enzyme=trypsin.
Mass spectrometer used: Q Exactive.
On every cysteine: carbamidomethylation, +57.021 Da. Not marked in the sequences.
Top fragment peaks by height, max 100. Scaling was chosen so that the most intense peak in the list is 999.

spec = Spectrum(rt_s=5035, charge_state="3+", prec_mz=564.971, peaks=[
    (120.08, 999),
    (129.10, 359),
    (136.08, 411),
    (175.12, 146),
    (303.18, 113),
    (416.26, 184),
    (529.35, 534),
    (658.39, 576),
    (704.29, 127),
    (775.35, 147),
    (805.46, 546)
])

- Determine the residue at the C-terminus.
  It is arginine (R).

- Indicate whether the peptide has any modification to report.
  None to report.

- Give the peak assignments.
  175.12: y1; 303.18: y2; 416.26: y3; 529.35: y4; 658.39: y5; 805.46: y6; 775.35: b7; 120.08: F immonium; 136.08: Y immonium

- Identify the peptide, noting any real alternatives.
  VKDPDGYLFEIIQR
Certainty: 0.98

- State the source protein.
  Lactoylglutathione lyase (LOC101251054, A0A3Q7FS97), residues 135 to 148.